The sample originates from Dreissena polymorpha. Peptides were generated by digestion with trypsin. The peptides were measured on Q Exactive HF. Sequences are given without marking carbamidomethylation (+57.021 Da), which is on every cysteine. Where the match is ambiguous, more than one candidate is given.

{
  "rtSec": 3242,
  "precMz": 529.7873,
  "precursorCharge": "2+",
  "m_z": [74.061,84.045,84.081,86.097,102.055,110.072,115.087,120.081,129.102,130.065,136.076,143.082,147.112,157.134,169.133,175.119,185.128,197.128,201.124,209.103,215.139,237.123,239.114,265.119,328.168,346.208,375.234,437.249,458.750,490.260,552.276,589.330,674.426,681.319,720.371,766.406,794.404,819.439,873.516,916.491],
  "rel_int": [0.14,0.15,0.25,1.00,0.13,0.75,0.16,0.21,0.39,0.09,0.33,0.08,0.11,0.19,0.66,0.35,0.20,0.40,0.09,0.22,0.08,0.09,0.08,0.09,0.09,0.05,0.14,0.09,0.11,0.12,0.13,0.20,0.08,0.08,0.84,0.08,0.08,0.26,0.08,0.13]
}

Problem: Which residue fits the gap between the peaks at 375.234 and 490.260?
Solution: Delta = 115.026; match: aspartate (D) (residue mass 115.027).

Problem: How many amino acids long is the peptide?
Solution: The peptide has 10 residues.

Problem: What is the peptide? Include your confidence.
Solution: AAPVMVDLSR (confidence 99%)

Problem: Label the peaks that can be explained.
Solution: imm. L/I = 86.097, y6 = 720.371, y1 = 175.119, y7 = 819.439, y5 = 589.330, a2 = 115.087, y3 = 375.234, y8 = 916.491, y4 = 490.260, y8^2 = 458.750, int. PVM = 328.168, b2 = 143.082

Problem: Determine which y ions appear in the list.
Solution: y1, y3, y4, y5, y6, y7 and y8.

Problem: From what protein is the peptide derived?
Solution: Tyrosine-protein kinase (DPMN_083913, A0A9D3Y9P6), residues 228 to 237.

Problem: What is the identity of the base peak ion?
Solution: m/z 86.097 = imm. L/I; the immonium ion of leucine or isoleucine.

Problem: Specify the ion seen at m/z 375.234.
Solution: For m/z 375.234, the assignment is y3: the last 3 residues (LSR), charge 1+.